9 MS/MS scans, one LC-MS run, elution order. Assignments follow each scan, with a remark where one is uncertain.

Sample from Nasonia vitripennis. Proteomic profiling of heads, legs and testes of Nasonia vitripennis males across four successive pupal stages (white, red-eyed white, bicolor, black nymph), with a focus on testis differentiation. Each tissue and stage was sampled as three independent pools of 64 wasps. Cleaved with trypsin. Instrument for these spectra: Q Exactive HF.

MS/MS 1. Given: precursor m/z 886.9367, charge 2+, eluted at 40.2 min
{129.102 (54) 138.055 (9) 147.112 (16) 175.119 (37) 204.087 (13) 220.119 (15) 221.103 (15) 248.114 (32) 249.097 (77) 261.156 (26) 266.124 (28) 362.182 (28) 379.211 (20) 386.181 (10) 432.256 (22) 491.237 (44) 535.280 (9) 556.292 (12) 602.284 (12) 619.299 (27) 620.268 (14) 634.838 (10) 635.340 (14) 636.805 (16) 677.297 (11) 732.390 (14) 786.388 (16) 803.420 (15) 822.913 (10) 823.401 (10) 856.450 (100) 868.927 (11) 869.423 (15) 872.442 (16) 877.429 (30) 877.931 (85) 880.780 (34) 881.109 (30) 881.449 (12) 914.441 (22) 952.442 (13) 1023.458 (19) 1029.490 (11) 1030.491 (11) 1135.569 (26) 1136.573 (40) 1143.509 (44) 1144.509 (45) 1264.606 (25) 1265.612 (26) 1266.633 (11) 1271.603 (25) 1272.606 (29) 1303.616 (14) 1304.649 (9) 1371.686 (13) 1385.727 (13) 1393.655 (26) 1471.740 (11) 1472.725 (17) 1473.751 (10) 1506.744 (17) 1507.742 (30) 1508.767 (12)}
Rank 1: QHIEEGFQALQTENK at M+1
Estimated probability: 0.99
Modifications: none
Elemental formula: C76H118N22O27
Monoisotopic mass: 1770.8537 Da
Bond coverage: 10 of 14
Neutral mass: 1771.859 Da (M+1 peak)
Order not fixed by the main ion series: Q1-H2, G6-Q8, T12-E13
Assigned peaks:
{129.102 (54)(y1-H2O+) 138.055 (9)(?) 147.112 (16)(y1+) 175.119 (37)(?) 204.087 (13)(?) 220.119 (15)(?) 221.103 (15)(?) 248.114 (32)(b2-H2O+) 249.097 (77)(b2-NH3+) 261.156 (26)(y2+) 266.124 (28)(b2+) 362.182 (28)(b3-NH3+) 379.211 (20)(b3+) 386.181 (10)(?) 432.256 (22)(?) 491.237 (44)(y4+) 535.280 (9)(?) 556.292 (12)(?) 602.284 (12)(y5-NH3+) 619.299 (27)(y5+) 620.268 (14)(b5-NH3+) 634.838 (10)(?) 635.340 (14)(?) 636.805 (16)(?) 677.297 (11)(b6-NH3+) 732.390 (14)(y6+) 786.388 (16)(y7-NH3+) 803.420 (15)(y7+) 822.913 (10)(?) 823.401 (10)(?) 856.450 (100)(?) 868.927 (11)(?) 869.423 (15)(?) 872.442 (16)(?) 877.429 (30)(parent-H2O++) 877.931 (85)(parent-NH3++) 880.780 (34)(?) 881.109 (30)(?) 881.449 (12)(?) 914.441 (22)(y8-NH3+) 952.442 (13)(?) 1023.458 (19)(b9-NH3+) 1029.490 (11)(?) 1030.491 (11)(?) 1135.569 (26)(y10+) 1136.573 (40)(y10+ 13C) 1143.509 (44)(?) 1144.509 (45)(?) 1264.606 (25)(y11+) 1265.612 (26)(y11+ 13C) 1266.633 (11)(?) 1271.603 (25)(?) 1272.606 (29)(?) 1303.616 (14)(?) 1304.649 (9)(?) 1371.686 (13)(?) 1385.727 (13)(?) 1393.655 (26)(y12+) 1471.740 (11)(?) 1472.725 (17)(?) 1473.751 (10)(?) 1506.744 (17)(y13+) 1507.742 (30)(y13+ 13C) 1508.767 (12)(?)}

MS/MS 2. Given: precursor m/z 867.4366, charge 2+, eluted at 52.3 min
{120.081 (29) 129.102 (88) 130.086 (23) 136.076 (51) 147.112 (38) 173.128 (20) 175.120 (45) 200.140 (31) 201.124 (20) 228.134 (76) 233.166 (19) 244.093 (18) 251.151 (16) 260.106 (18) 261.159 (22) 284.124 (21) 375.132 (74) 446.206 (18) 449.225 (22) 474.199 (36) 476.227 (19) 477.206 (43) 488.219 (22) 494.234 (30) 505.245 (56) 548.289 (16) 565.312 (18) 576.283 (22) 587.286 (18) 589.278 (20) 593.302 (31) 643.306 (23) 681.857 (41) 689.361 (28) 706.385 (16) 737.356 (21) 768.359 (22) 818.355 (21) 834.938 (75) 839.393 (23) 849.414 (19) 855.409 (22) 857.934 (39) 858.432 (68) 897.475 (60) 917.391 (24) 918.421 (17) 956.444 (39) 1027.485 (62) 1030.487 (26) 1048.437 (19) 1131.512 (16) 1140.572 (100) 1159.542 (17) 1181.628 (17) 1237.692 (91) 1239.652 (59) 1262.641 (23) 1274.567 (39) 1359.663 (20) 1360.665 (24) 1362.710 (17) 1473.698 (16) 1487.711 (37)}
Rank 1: QDLHVLATSYC[Carbamidomethyl]GQLK at M+1
Estimated probability: 0.99
Modifications: carbamidomethylation on C11
Elemental formula: C75H121N21O24S
Monoisotopic mass: 1731.8614 Da
Bond coverage: 9 of 14
Neutral mass: 1732.859 Da (M+1 peak)
Order not fixed by the main ion series: Q1-D2, L3-H4, Y10-Q13
Assigned peaks:
{120.081 (29)(?) 129.102 (88)(y1-H2O+) 130.086 (23)(y1-NH3+) 136.076 (51)(Y immonium) 147.112 (38)(y1+) 173.128 (20)(?) 175.120 (45)(?) 200.140 (31)(?) 201.124 (20)(?) 228.134 (76)(?) 233.166 (19)(?) 244.093 (18)(b2+) 251.151 (16)(?) 260.106 (18)(?) 261.159 (22)(?) 284.124 (21)(?) 375.132 (74)(?) 446.206 (18)(?) 449.225 (22)(?) 474.199 (36)(?) 476.227 (19)(b4-H2O+) 477.206 (43)(b4-NH3+) 488.219 (22)(?) 494.234 (30)(b4+) 505.245 (56)(y9-H2O++) 548.289 (16)(?) 565.312 (18)(a5+) 576.283 (22)(b5-NH3+) 587.286 (18)(?) 589.278 (20)(?) 593.302 (31)(b5+) 643.306 (23)(?) 681.857 (41)(?) 689.361 (28)(b6-NH3+) 706.385 (16)(b6+) 737.356 (21)(b13++) 768.359 (22)(y6+) 818.355 (21)(?) 834.938 (75)(?) 839.393 (23)(?) 849.414 (19)(?) 855.409 (22)(y7+) 857.934 (39)(parent-H2O++) 858.432 (68)(parent-NH3++) 897.475 (60)(?) 917.391 (24)(?) 918.421 (17)(?) 956.444 (39)(y8+) 1027.485 (62)(y9+) 1030.487 (26)(?) 1048.437 (19)(?) 1131.512 (16)(?) 1140.572 (100)(y10+) 1159.542 (17)(?) 1181.628 (17)(?) 1237.692 (91)(?) 1239.652 (59)(y11+) 1262.641 (23)(?) 1274.567 (39)(?) 1359.663 (20)(y12-NH3+) 1360.665 (24)(y12-NH3+ 13C) 1362.710 (17)(?) 1473.698 (16)(b13+) 1487.711 (37)(?)}

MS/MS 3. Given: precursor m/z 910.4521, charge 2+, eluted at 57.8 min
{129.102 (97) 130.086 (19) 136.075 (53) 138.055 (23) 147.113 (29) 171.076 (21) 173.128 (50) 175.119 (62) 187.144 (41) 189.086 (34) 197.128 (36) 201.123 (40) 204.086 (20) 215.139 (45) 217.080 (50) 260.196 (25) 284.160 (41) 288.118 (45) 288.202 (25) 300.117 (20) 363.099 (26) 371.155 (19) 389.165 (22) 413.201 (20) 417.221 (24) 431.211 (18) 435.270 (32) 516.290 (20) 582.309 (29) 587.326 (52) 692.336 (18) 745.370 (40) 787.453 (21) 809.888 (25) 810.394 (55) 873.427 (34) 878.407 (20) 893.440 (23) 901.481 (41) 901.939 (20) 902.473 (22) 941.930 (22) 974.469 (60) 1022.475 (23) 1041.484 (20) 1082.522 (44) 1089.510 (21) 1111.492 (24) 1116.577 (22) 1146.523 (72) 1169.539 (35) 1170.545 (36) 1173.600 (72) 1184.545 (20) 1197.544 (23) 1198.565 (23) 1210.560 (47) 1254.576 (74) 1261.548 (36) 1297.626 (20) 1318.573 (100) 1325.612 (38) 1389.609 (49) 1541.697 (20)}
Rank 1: SIYGTKFEDENFQLK at M+1
Estimated probability: 0.99
Modifications: none
Elemental formula: C83H123N19O27
Monoisotopic mass: 1817.8836 Da
Bond coverage: 8 of 14
Protein match: Peptidyl-prolyl cis-trans isomerase (100121594, A0A7M7G6B9)
Position in protein: 129-143
Neutral mass: 1818.890 Da (M+1 peak)
Order not fixed by the main ion series: S1-I2, Y3-T5, E10-Q13
Assigned peaks:
{129.102 (97)(y1-H2O+) 130.086 (19)(y1-NH3+) 136.075 (53)(Y immonium) 138.055 (23)(?) 147.113 (29)(y1+) 171.076 (21)(?) 173.128 (50)(a2+) 175.119 (62)(?) 187.144 (41)(?) 189.086 (34)(?) 197.128 (36)(?) 201.123 (40)(b2+) 204.086 (20)(?) 215.139 (45)(?) 217.080 (50)(?) 260.196 (25)(y2+) 284.160 (41)(?) 288.118 (45)(?) 288.202 (25)(?) 300.117 (20)(?) 363.099 (26)(?) 371.155 (19)(?) 389.165 (22)(?) 413.201 (20)(?) 417.221 (24)(?) 431.211 (18)(?) 435.270 (32)(?) 516.290 (20)(?) 582.309 (29)(?) 587.326 (52)(?) 692.336 (18)(?) 745.370 (40)(?) 787.453 (21)(?) 809.888 (25)(y13++) 810.394 (55)(y13++ 13C) 873.427 (34)(?) 878.407 (20)(?) 893.440 (23)(y7+) 901.481 (41)(?) 901.939 (20)(?) 902.473 (22)(?) 941.930 (22)(?) 974.469 (60)(?) 1022.475 (23)(y8+) 1041.484 (20)(b9+) 1082.522 (44)(?) 1089.510 (21)(?) 1111.492 (24)(?) 1116.577 (22)(?) 1146.523 (72)(?) 1169.539 (35)(y9+) 1170.545 (36)(y9+ 13C) 1173.600 (72)(?) 1184.545 (20)(?) 1197.544 (23)(?) 1198.565 (23)(?) 1210.560 (47)(?) 1254.576 (74)(?) 1261.548 (36)(?) 1297.626 (20)(y10+) 1318.573 (100)(?) 1325.612 (38)(?) 1389.609 (49)(?) 1541.697 (20)(b13-H2O+)}

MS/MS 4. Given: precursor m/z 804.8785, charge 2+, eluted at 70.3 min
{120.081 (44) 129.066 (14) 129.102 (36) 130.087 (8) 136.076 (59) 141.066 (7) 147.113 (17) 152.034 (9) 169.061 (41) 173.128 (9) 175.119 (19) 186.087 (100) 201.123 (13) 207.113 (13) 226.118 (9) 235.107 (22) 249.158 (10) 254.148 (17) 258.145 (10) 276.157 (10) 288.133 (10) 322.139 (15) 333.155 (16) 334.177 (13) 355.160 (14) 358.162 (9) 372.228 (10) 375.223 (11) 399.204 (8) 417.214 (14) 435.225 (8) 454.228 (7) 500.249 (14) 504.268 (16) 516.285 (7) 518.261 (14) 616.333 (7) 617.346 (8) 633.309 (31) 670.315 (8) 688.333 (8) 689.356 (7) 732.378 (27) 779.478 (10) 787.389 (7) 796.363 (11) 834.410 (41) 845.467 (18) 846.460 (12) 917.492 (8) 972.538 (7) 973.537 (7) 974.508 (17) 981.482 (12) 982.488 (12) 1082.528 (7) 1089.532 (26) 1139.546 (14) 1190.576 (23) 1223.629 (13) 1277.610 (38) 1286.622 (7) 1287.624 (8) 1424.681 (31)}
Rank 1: TGYFGTFPGNYVER at M+1
Estimated probability: 0.90
Modifications: none
Elemental formula: C75H102N18O22
Monoisotopic mass: 1606.7416 Da
Bond coverage: 6 of 13
Protein match: Uncharacterized protein (A0A7M7Q1Z0)
Position in protein: 4648-4661
Neutral mass: 1607.742 Da (M+1 peak)
Order not fixed by the main ion series: T1-Y3, P8-E13
Assigned peaks:
{120.081 (44)(F immonium) 129.066 (14)(?) 129.102 (36)(?) 130.087 (8)(?) 136.076 (59)(Y immonium) 141.066 (7)(b2-H2O+) 147.113 (17)(?) 152.034 (9)(?) 169.061 (41)(?) 173.128 (9)(?) 175.119 (19)(y1+) 186.087 (100)(?) 201.123 (13)(?) 207.113 (13)(?) 226.118 (9)(?) 235.107 (22)(?) 249.158 (10)(?) 254.148 (17)(?) 258.145 (10)(?) 276.157 (10)(?) 288.133 (10)(?) 322.139 (15)(b3+) 333.155 (16)(?) 334.177 (13)(?) 355.160 (14)(?) 358.162 (9)(?) 372.228 (10)(?) 375.223 (11)(?) 399.204 (8)(?) 417.214 (14)(?) 435.225 (8)(?) 454.228 (7)(?) 500.249 (14)(?) 504.268 (16)(?) 516.285 (7)(?) 518.261 (14)(?) 616.333 (7)(?) 617.346 (8)(?) 633.309 (31)(?) 670.315 (8)(?) 688.333 (8)(?) 689.356 (7)(?) 732.378 (27)(?) 779.478 (10)(?) 787.389 (7)(?) 796.363 (11)(?) 834.410 (41)(y7+) 845.467 (18)(?) 846.460 (12)(?) 917.492 (8)(?) 972.538 (7)(?) 973.537 (7)(?) 974.508 (17)(?) 981.482 (12)(y8+) 982.488 (12)(y8+ 13C) 1082.528 (7)(y9+) 1089.532 (26)(?) 1139.546 (14)(y10+) 1190.576 (23)(?) 1223.629 (13)(?) 1277.610 (38)(?) 1286.622 (7)(y11+) 1287.624 (8)(y11+ 13C) 1424.681 (31)(?)}

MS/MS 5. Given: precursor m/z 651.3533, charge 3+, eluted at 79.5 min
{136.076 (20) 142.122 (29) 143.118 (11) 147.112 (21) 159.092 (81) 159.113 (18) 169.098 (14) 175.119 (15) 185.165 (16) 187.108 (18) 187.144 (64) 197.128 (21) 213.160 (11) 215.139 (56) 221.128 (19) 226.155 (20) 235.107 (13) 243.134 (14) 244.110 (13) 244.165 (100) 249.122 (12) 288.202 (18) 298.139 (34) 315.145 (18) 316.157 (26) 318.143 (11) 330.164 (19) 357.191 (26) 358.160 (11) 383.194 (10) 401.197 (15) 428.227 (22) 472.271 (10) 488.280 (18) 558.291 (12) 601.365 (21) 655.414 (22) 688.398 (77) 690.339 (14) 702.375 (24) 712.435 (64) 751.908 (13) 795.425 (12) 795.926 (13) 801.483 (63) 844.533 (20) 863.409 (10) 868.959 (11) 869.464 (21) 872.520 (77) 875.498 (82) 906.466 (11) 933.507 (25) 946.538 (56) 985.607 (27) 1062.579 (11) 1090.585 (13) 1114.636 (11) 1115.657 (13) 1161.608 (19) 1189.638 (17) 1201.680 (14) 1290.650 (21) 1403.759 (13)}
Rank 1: ITFSVIEDISMKETIPK at M+1
Estimated probability: 0.99
Modifications: none
Elemental formula: C88H147N19O28S
Monoisotopic mass: 1950.0384 Da
Bond coverage: 9 of 16
Neutral mass: 1951.038 Da (M+1 peak)
Order not fixed by the main ion series: I1-T2, D8-I9, S10-I15
Assigned peaks:
{136.076 (20)(?) 142.122 (29)(?) 143.118 (11)(?) 147.112 (21)(y1+) 159.092 (81)(?) 159.113 (18)(?) 169.098 (14)(?) 175.119 (15)(?) 185.165 (16)(?) 187.108 (18)(?) 187.144 (64)(a2+) 197.128 (21)(b2-H2O+) 213.160 (11)(?) 215.139 (56)(b2+) 221.128 (19)(?) 226.155 (20)(y2-H2O+) 235.107 (13)(?) 243.134 (14)(?) 244.110 (13)(?) 244.165 (100)(y2+) 249.122 (12)(?) 288.202 (18)(?) 298.139 (34)(?) 315.145 (18)(?) 316.157 (26)(?) 318.143 (11)(?) 330.164 (19)(?) 357.191 (26)(?) 358.160 (11)(internal-IED) 383.194 (10)(?) 401.197 (15)(?) 428.227 (22)(?) 472.271 (10)(?) 488.280 (18)(?) 558.291 (12)(?) 601.365 (21)(?) 655.414 (22)(?) 688.398 (77)(?) 690.339 (14)(?) 702.375 (24)(y12++) 712.435 (64)(?) 751.908 (13)(y13++) 795.425 (12)(y14++) 795.926 (13)(y14++ 13C) 801.483 (63)(?) 844.533 (20)(?) 863.409 (10)(?) 868.959 (11)(y15++) 869.464 (21)(y15++ 13C) 872.520 (77)(?) 875.498 (82)(?) 906.466 (11)(?) 933.507 (25)(y8+) 946.538 (56)(?) 985.607 (27)(?) 1062.579 (11)(?) 1090.585 (13)(?) 1114.636 (11)(?) 1115.657 (13)(?) 1161.608 (19)(y10+) 1189.638 (17)(?) 1201.680 (14)(?) 1290.650 (21)(y11+) 1403.759 (13)(?)}

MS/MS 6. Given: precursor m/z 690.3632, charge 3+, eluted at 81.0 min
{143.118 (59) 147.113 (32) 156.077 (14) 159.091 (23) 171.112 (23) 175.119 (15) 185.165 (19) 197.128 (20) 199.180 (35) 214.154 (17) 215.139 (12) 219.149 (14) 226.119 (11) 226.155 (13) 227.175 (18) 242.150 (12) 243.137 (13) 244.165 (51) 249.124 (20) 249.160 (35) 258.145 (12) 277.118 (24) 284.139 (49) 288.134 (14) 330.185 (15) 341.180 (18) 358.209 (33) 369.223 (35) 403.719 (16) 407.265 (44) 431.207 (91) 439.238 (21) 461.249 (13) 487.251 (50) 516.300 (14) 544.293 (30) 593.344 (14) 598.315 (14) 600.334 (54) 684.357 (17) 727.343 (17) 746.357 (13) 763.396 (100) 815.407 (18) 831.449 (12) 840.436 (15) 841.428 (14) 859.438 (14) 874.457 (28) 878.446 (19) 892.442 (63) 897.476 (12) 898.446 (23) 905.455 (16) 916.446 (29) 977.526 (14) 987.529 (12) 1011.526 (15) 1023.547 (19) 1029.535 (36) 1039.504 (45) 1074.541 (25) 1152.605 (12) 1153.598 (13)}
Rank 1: QLQGIHFAVSFLEHWQK at M+1
Estimated probability: 0.90
Modifications: none
Elemental formula: C98H142N26O24
Monoisotopic mass: 2067.0690 Da
Bond coverage: 8 of 16
Neutral mass: 2068.068 Da (M+1 peak)
Order not fixed by the main ion series: Q1-L2, Q3-V9, S10-F11
Assigned peaks:
{143.118 (59)(?) 147.113 (32)(y1+) 156.077 (14)(?) 159.091 (23)(W immonium) 171.112 (23)(?) 175.119 (15)(?) 185.165 (19)(?) 197.128 (20)(?) 199.180 (35)(?) 214.154 (17)(a2+) 215.139 (12)(?) 219.149 (14)(?) 226.119 (11)(?) 226.155 (13)(?) 227.175 (18)(?) 242.150 (12)(b2+) 243.137 (13)(?) 244.165 (51)(?) 249.124 (20)(?) 249.160 (35)(?) 258.145 (12)(y2-NH3+) 277.118 (24)(?) 284.139 (49)(?) 288.134 (14)(?) 330.185 (15)(b6-H2O++) 341.180 (18)(?) 358.209 (33)(?) 369.223 (35)(?) 403.719 (16)(b7-H2O++) 407.265 (44)(?) 431.207 (91)(?) 439.238 (21)(b8-H2O++) 461.249 (13)(y3+) 487.251 (50)(?) 516.300 (14)(?) 544.293 (30)(?) 593.344 (14)(?) 598.315 (14)(y4+) 600.334 (54)(?) 684.357 (17)(parent-NH3+++) 727.343 (17)(y5+) 746.357 (13)(?) 763.396 (100)(?) 815.407 (18)(?) 831.449 (12)(?) 840.436 (15)(y6+) 841.428 (14)(y14-NH3++) 859.438 (14)(?) 874.457 (28)(?) 878.446 (19)(b8-NH3+) 892.442 (63)(?) 897.476 (12)(b15++) 898.446 (23)(?) 905.455 (16)(y15-NH3++) 916.446 (29)(?) 977.526 (14)(b9-NH3+) 987.529 (12)(?) 1011.526 (15)(?) 1023.547 (19)(?) 1029.535 (36)(?) 1039.504 (45)(?) 1074.541 (25)(y8+) 1152.605 (12)(?) 1153.598 (13)(?)}

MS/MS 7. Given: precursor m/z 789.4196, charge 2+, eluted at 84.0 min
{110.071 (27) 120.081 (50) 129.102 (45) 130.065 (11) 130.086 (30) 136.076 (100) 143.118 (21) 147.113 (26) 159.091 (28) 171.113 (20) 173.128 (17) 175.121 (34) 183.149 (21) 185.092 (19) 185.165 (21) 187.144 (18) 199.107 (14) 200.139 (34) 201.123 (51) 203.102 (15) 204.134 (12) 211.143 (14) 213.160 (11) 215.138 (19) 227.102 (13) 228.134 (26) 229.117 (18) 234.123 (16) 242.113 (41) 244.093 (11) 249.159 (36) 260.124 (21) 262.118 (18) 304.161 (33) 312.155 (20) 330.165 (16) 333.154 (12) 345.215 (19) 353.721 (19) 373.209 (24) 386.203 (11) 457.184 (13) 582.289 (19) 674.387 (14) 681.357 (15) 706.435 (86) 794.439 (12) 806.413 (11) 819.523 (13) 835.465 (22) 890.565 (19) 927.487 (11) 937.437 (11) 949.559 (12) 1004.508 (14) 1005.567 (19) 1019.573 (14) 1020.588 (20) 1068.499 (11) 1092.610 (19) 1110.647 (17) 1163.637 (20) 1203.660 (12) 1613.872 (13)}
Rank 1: GEGGIASGIALSELFR at M+1
Estimated probability: 0.75
Competing matches: none of these - 0.25
Neutral mass: 1576.825 Da (M+1 peak)
Assigned peaks:
{110.071 (27)(?) 120.081 (50)(F immonium) 129.102 (45)(?) 130.065 (11)(?) 130.086 (30)(?) 136.076 (100)(?) 143.118 (21)(?) 147.113 (26)(?) 159.091 (28)(?) 171.113 (20)(?) 173.128 (17)(?) 175.121 (34)(y1+) 183.149 (21)(?) 185.092 (19)(?) 185.165 (21)(?) 187.144 (18)(?) 199.107 (14)(?) 200.139 (34)(?) 201.123 (51)(?) 203.102 (15)(?) 204.134 (12)(?) 211.143 (14)(?) 213.160 (11)(?) 215.138 (19)(?) 227.102 (13)(?) 228.134 (26)(?) 229.117 (18)(?) 234.123 (16)(?) 242.113 (41)(?) 244.093 (11)(b3+) 249.159 (36)(?) 260.124 (21)(?) 262.118 (18)(?) 304.161 (33)(?) 312.155 (20)(?) 330.165 (16)(?) 333.154 (12)(?) 345.215 (19)(?) 353.721 (19)(?) 373.209 (24)(?) 386.203 (11)(?) 457.184 (13)(?) 582.289 (19)(?) 674.387 (14)(?) 681.357 (15)(?) 706.435 (86)(?) 794.439 (12)(?) 806.413 (11)(?) 819.523 (13)(?) 835.465 (22)(y7+) 890.565 (19)(?) 927.487 (11)(?) 937.437 (11)(?) 949.559 (12)(?) 1004.508 (14)(?) 1005.567 (19)(y9+) 1019.573 (14)(?) 1020.588 (20)(?) 1068.499 (11)(?) 1092.610 (19)(y10+) 1110.647 (17)(?) 1163.637 (20)(y11+) 1203.660 (12)(?) 1613.872 (13)(?)}

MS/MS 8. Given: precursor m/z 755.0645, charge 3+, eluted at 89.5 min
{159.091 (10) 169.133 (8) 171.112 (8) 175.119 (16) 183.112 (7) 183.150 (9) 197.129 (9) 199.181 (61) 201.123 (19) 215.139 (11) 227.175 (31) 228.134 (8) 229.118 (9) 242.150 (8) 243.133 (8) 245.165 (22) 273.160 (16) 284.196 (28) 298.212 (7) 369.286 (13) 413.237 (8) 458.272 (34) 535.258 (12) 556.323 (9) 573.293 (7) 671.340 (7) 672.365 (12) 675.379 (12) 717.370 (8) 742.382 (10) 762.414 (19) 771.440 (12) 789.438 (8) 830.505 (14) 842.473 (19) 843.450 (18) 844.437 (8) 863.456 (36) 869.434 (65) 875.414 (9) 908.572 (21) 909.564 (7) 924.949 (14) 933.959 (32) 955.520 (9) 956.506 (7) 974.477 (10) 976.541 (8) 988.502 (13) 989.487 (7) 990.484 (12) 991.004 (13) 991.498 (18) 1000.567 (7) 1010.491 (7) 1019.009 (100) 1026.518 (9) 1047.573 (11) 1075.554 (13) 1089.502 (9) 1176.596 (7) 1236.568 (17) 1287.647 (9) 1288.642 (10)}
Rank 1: LLGIEPDDLVEALTSNSVVTR and a sodium ion in place of a proton (+21.982 Da), position not fixed by the fragments
Estimated probability: 0.90
Neutral mass: 2262.172 Da
Assigned peaks:
{159.091 (10)(?) 169.133 (8)(?) 171.112 (8)(internal-LG) 175.119 (16)(y1+) 183.112 (7)(internal-VT-H2O) 183.150 (9)(?) 197.129 (9)(internal-LT-H2O) 199.181 (61)(a2+) 201.123 (19)(internal-VT) 215.139 (11)(internal-LT) 227.175 (31)(b2+) 228.134 (8)(?) 229.118 (9)(internal-DL) 242.150 (8)(?) 243.133 (8)(internal-IE) 245.165 (22)(?) 273.160 (16)(?) 284.196 (28)(b3+) 298.212 (7)(?) 369.286 (13)(?) 413.237 (8)(internal-LGIE) 458.272 (34)(?) 535.258 (12)(?) 556.323 (9)(?) 573.293 (7)(?) 671.340 (7)(?) 672.365 (12)(?) 675.379 (12)(y6+) 717.370 (8)(y20+++) 742.382 (10)(b7-H2O+) 762.414 (19)(y7+) 771.440 (12)(?) 789.438 (8)(?) 830.505 (14)(?) 842.473 (19)(?) 843.450 (18)(?) 844.437 (8)(?) 863.456 (36)(y8+) 869.434 (65)(y16++) 875.414 (9)(b8+) 908.572 (21)(?) 909.564 (7)(?) 924.949 (14)(y17-H2O++) 933.959 (32)(y17++) 955.520 (9)(?) 956.506 (7)(?) 974.477 (10)(?) 976.541 (8)(y9+) 988.502 (13)(b9+) 989.487 (7)(?) 990.484 (12)(?) 991.004 (13)(?) 991.498 (18)(?) 1000.567 (7)(?) 1010.491 (7)(y19-NH3++) 1019.009 (100)(y19++) 1026.518 (9)(?) 1047.573 (11)(y10+) 1075.554 (13)(y20++) 1089.502 (9)(?) 1176.596 (7)(?) 1236.568 (17)(?) 1287.647 (9)(b12+) 1288.642 (10)(b12+ 13C)}

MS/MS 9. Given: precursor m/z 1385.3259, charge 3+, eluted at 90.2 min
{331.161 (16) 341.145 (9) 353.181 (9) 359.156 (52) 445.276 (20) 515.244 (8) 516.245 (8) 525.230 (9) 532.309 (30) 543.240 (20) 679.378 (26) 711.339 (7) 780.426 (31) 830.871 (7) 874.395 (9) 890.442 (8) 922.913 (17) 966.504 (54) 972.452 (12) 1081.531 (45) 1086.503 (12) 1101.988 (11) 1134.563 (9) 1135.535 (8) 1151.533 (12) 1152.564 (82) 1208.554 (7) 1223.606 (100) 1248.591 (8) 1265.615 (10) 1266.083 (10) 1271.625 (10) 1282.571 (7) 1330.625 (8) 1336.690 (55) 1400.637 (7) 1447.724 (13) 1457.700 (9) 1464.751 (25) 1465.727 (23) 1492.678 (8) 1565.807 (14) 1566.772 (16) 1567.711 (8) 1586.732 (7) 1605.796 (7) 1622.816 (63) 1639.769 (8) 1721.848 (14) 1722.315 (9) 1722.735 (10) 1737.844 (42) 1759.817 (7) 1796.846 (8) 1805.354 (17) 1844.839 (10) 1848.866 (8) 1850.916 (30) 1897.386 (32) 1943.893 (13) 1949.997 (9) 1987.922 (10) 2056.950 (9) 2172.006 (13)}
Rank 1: TGAEPSPAYFNILMHGEEEEVLDGTQLAADWTFSGLQK at M+2
Estimated probability: 0.99
Modifications: none
Elemental formula: C185H275N45O62S
Monoisotopic mass: 4150.9470 Da
Bond coverage: 21 of 37
Neutral mass: 4152.956 Da (M+2 peak)
Order not fixed by the main ion series: T1-E4, P7-Y9, F10-I12, L13-M14, H15-E20, G35-K38
Assigned peaks:
{331.161 (16)(a4+) 341.145 (9)(b4-H2O+) 353.181 (9)(internal-PSPA) 359.156 (52)(b4+) 445.276 (20)(y4+) 515.244 (8)(a6+) 516.245 (8)(internal-PSPAY) 525.230 (9)(b6-H2O+) 532.309 (30)(y5+) 543.240 (20)(b6+) 679.378 (26)(y6+) 711.339 (7)(?) 780.426 (31)(y7+) 830.871 (7)(?) 874.395 (9)(b9+) 890.442 (8)(?) 922.913 (17)(?) 966.504 (54)(y8+) 972.452 (12)(?) 1081.531 (45)(y9+) 1086.503 (12)(?) 1101.988 (11)(b20++) 1134.563 (9)(y10-H2O+) 1135.535 (8)(y10-NH3+) 1151.533 (12)(?) 1152.564 (82)(y10+) 1208.554 (7)(?) 1223.606 (100)(y11+) 1248.591 (8)(b12+) 1265.615 (10)(?) 1266.083 (10)(?) 1271.625 (10)(?) 1282.571 (7)(?) 1330.625 (8)(y24++) 1336.690 (55)(y12+) 1400.637 (7)(?) 1447.724 (13)(y13-NH3+) 1457.700 (9)(?) 1464.751 (25)(y13+) 1465.727 (23)(?) 1492.678 (8)(?) 1565.807 (14)(y14+) 1566.772 (16)(?) 1567.711 (8)(?) 1586.732 (7)(?) 1605.796 (7)(y15-NH3+) 1622.816 (63)(y15+) 1639.769 (8)(?) 1721.848 (14)(?) 1722.315 (9)(?) 1722.735 (10)(?) 1737.844 (42)(y16+) 1759.817 (7)(?) 1796.846 (8)(y32-NH3++) 1805.354 (17)(y32++) 1844.839 (10)(?) 1848.866 (8)(y33++) 1850.916 (30)(y17+) 1897.386 (32)(?) 1943.893 (13)(?) 1949.997 (9)(y18+) 1987.922 (10)(?) 2056.950 (9)(?) 2172.006 (13)(?)}